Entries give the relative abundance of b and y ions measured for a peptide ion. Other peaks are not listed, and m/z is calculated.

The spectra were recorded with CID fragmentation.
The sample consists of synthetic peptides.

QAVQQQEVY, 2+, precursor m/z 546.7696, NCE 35
182.0812	33	y1
281.1496	14	y2
299.1714	6	b3
410.1922	6	y3
427.2299	6	b4
538.2507	53	y4
555.2885	6	b5
666.3093	6	y5
683.3471	11	b6
794.3679	6	y6
812.3897	56	b7
911.4581	100	b8

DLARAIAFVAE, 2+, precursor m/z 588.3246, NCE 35
219.0975	36	y2
300.1554	1	b3
318.1660	31	y3
429.7452	2	b8^2+
456.2565	3	b4
465.2344	38	y4
479.2794	49	b9^2+
514.7980	97	b10^2+
527.2936	3	b5
530.8111	2	y10^2+
536.2715	24	y5
640.3777	30	b6
649.3555	2	y6
711.4148	36	b7
720.3926	1	y7
858.4832	77	b8
876.4938	1	y8
947.5309	2	y9
957.5516	100	b9
1028.5887	24	b10

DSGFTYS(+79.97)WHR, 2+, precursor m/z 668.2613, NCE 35
260.0877	6	b3
312.1779	8	y2
407.1561	12	b4
465.1869	5	y6^2+
498.2572	14	y3
508.2038	13	b5
538.7211	15	y7^2+
567.2319	51	y8^2+
581.2055	4	b9^2+
610.7479	100	y9^2+
828.3188	13	y5
838.2655	4	b7
929.3665	22	y6
1076.4349	1	y7
1133.4564	1	y8
1161.4037	5	b9

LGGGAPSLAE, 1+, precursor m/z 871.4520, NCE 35
356.1928	2	b5
516.2664	100	y5
540.2776	8	b7
587.3035	4	y6
644.3250	3	y7
653.3617	53	b8
701.3464	11	y8
724.3988	63	b9
758.3679	4	y9

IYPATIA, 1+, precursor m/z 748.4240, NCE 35
304.1867	1	y3
445.2445	3	b4
472.2766	95	y5
546.2922	13	b5
635.3399	1	y6
659.3763	100	b6

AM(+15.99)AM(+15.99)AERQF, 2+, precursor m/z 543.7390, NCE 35
166.0863	2	y1
219.0798	19	b2
290.1169	9	b3
294.1448	8	y2
397.1702	7	b7^2+
399.1842	4	y6^2+
434.7027	11	y7^2+
437.1523	19	b4
450.2459	39	y3
461.1995	100	b8^2+
508.1894	34	b5
579.2885	21	y4
637.2320	23	b6
650.3256	35	y5
793.3331	27	b7
797.3610	20	y6
868.3982	90	y7
921.3917	7	b8

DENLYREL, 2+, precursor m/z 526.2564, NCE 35
245.0768	23	b2
347.2001	9	y5^2+
359.1198	2	b3
396.1878	3	b6^2+
404.2216	85	y6^2+
417.2456	6	y3
460.7090	43	b7^2+
468.7429	100	y7^2+
472.2038	2	b4
693.3930	11	y5
791.3682	2	b6
807.4359	40	y6
920.4108	2	b7

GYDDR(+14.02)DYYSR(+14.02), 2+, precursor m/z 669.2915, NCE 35
276.1666	1	y2
439.2299	3	y3
444.2221	53	y6^2+
501.7356	100	y7^2+
559.2491	7	y8^2+
602.2933	24	y4
621.2627	1	b5
640.7808	1	y9^2+
717.3203	10	y5
736.2897	19	b6
899.3530	2	b7
1062.4163	5	b8
1149.4484	7	b9

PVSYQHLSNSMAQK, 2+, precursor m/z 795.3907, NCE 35
275.1714	2	y2
284.1605	6	b3
346.2085	10	y3
447.2238	5	b4
456.7323	1	b8^2+
477.2490	5	y4
508.2531	6	y9^2+
557.2698	9	b10^2+
564.2810	13	y5
572.2824	3	y10^2+
575.2824	17	b5
653.8141	10	y11^2+
658.3086	11	b12^2+
678.3239	13	y6
697.3301	100	y12^2+
712.3413	32	b6
722.3379	18	b13^2+
746.8643	11	y13^2+
765.3560	79	y7
825.4254	39	b7
878.4400	47	y8
912.4574	13	b8
1015.4990	74	y9
1026.5004	12	b9
1113.5323	10	b10
1143.5575	21	y10
1244.5729	16	b11
1306.6208	10	y11
1315.6100	30	b12
1393.6528	12	y12
1443.6686	14	b13

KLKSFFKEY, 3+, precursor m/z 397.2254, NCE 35
182.0812	31	y1
242.1863	8	b2
293.6472	17	y4^2+
302.6945	6	b5^2+
311.1237	4	y2
367.1814	15	y5^2+
370.2813	15	b3
376.2287	71	b6^2+
410.6974	4	y6^2+
439.2187	15	y3
440.2762	19	b7^2+
474.7449	23	y7^2+
504.7975	100	b8^2+
531.2869	96	y8^2+
586.2871	42	y4
733.3555	4	y5
751.4501	4	b6
820.3876	10	y6

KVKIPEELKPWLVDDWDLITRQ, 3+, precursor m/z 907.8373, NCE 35
283.7049	1	b5^2+
356.2656	4	b3
404.2252	3	y3
469.3497	11	b4
517.3093	3	y4
533.3370	2	b9^2+
630.3933	10	y5
674.9030	1	b11^2+
695.4450	1	b6
731.4450	7	b12^2+
745.4203	6	y6
780.9792	9	b13^2+
824.4876	4	b7
828.9227	15	y13^2+
838.4927	13	b14^2+
892.9702	2	y14^2+
896.0062	7	b15^2+
931.4996	13	y7
937.5717	5	b8
949.5121	6	y15^2+
989.0458	5	b16^2+
1014.0334	3	y16^2+
1046.5265	19	y8
1065.6666	11	b9
1078.5548	2	y17^2+
1103.1013	5	b18^2+
1127.0812	100	y18^2+
1159.6434	8	b19^2+
1161.5535	13	y9
1162.7194	7	b10
1183.6232	18	y19^2+
1210.1672	4	b20^2+
1247.6707	13	y20^2+
1260.6219	10	y10
1288.2178	7	b21^2+
1297.2048	6	y21^2+
1373.7059	4	y11
1656.8380	11	y13

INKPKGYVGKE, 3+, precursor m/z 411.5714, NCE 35
148.0604	25	y1
227.1446	2	b4^2+
228.1343	7	b2
276.1554	2	y2
291.1921	3	b5^2+
298.1579	1	y5^2+
319.7029	1	b6^2+
326.6687	1	y6^2+
333.1768	7	y3
356.2292	25	b3
390.7162	14	y7^2+
401.2345	11	b7^2+
432.2453	8	y4
439.2425	22	y8^2+
450.7687	4	b8^2+
479.2794	6	b9^2+
503.2900	56	y9^2+
543.3269	100	b10^2+
560.3115	88	y10^2+
581.3770	5	b5
652.3301	5	y6
877.4778	6	y8